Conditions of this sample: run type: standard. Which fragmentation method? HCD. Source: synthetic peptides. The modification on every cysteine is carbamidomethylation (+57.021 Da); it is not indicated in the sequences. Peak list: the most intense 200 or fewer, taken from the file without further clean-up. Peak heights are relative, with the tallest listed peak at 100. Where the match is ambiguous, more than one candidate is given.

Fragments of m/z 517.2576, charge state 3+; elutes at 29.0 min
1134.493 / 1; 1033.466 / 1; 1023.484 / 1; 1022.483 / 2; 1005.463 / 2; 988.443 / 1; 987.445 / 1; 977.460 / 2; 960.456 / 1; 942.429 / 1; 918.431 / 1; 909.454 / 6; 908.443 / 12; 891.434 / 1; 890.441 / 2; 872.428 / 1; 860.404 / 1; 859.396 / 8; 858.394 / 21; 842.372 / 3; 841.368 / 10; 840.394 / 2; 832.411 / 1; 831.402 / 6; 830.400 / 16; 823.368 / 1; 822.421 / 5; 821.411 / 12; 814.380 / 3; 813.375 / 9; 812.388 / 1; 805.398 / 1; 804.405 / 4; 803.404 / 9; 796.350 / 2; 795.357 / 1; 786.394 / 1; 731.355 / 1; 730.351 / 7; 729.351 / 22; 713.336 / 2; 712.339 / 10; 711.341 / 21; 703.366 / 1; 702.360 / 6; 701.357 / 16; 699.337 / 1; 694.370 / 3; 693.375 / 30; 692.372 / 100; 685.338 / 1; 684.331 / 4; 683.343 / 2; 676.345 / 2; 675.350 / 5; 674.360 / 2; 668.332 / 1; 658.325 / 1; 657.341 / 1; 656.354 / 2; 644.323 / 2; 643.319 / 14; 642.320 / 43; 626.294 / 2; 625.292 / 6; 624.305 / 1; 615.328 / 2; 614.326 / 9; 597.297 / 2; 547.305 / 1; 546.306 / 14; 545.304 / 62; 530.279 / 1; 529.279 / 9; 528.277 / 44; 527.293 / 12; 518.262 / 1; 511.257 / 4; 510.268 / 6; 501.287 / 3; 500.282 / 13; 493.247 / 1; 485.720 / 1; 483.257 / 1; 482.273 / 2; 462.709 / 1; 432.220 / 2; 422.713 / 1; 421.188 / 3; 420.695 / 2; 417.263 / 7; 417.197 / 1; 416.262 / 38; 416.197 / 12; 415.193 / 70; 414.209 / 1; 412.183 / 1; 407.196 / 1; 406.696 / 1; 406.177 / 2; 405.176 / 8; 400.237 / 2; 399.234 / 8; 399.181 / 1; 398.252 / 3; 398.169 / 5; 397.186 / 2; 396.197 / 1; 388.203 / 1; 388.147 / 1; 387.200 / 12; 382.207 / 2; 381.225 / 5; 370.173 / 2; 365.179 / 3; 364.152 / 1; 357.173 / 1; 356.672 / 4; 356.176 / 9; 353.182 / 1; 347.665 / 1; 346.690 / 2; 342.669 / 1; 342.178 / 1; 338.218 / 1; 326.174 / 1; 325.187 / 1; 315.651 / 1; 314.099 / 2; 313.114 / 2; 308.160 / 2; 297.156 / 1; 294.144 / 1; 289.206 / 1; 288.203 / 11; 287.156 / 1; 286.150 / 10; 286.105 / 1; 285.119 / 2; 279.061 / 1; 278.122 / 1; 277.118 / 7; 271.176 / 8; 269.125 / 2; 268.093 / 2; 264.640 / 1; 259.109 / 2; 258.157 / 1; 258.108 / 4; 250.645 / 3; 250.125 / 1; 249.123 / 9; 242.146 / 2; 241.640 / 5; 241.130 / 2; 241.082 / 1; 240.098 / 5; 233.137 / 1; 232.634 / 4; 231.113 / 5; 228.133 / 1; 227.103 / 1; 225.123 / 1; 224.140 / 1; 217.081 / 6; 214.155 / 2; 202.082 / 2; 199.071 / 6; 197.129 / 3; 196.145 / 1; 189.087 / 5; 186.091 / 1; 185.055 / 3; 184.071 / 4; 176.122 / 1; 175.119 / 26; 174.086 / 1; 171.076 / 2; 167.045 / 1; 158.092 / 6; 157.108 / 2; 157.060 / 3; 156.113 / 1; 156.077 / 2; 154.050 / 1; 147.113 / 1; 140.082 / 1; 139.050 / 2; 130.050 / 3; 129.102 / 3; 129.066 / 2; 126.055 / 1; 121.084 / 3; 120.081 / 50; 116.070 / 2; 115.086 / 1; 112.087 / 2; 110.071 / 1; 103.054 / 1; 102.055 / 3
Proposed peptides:
  REEINSEFEQIR (prob. 99%)
Mods: none
Chemical formula: C65H104N20O24
Error: -1.5 ppm
Matched intensity: 85%
Precursor neutral mass: 1548.751 Da
Fragment annotation: y5 = 692.372, b3 = 415.193, y4 = 545.304, Imm-F = 120.081, b4 = 528.277, b5 = 642.320, y3 = 416.262, y5 iso1 = 693.375, y1 = 175.119, b6 = 729.351, b6-H2O = 711.341, b7 = 858.394, a7 = 830.400, a6 = 701.357, y4 iso1 = 546.306, b5 iso1 = 643.319, a4 = 500.282, a3 = 387.200, y7 = 908.443, y4-H2O = 527.293, y6 = 821.411, b3 iso1 = 416.197, y2 = 288.203, b6-H2O iso1 = 712.339, b2 = 286.150, b7-NH3 = 841.368, b6-H2O^2+ = 356.176, int EF-CO = 249.123, b4 iso1 = 529.279, a5 = 614.326, y6-H2O = 803.404, y3-NH3 = 399.234, int FEQ = 405.176, b7 iso1 = 859.396, y2-NH3 = 271.176, b6 iso1 = 730.351, y3 iso1 = 417.263, int EF = 277.118, b4-H2O = 510.268, y1-NH3 = 158.092, int SE-H2O = 199.071, a6 iso1 = 702.360, int SE = 217.081, b5-NH3 = 625.292, a7 iso1 = 831.402, int EQ-H2O = 240.098, y6 iso1 = 822.421, int SE-CO = 189.087, y5-NH3 = 675.350, b3-NH3 = 398.169, int NS-H2O = 184.071, p-H2O^3+ = 511.257, int EQ = 258.108, y6-H2O iso1 = 804.405, b6^2+ = 365.179, b7-NH3 iso1 = 842.372, Imm-F iso1 = 121.084, b7-NH3^2+ = 421.188, a4 iso1 = 501.287, Imm-E = 102.055, y3-H2O = 398.252, Imm-R-NH3 = 112.087, b2-NH3 = 269.125, y1-H2O = 157.108, a5 iso1 = 615.328, y5-H2O = 674.360, int NS = 202.082, b6-H2O iso2 = 713.336, int EF-H2O = 259.109, b7-H2O^2+ = 420.695, b8 = 1005.463, y5^2+ = 346.690, y7-H2O = 890.441, b5 iso2 = 644.323, int FEQ iso1 = 406.177, b5-NH3 iso1 = 626.294, y8 = 1022.483, b3-H2O = 397.186, y3-NH3 iso1 = 400.237, y1 iso1 = 176.122, b8-NH3 = 988.443, a6 iso2 = 703.366, b7 iso2 = 860.404, y2 iso1 = 289.206, a3 iso1 = 388.203, int IN = 228.133, b4^2+ = 264.640, b5-H2O = 624.305, a7 iso2 = 832.411, int EF iso1 = 278.122, b4 iso2 = 530.279, a2 = 258.157, int EF-CO iso1 = 250.125, y4 iso2 = 547.305, b6 iso2 = 731.355, b2 iso1 = 287.156, b3 iso2 = 417.197, int FEQI = 518.262, y8 iso1 = 1023.484, int SEF = 364.152, int NS-CO = 174.086, b8-H2O = 987.445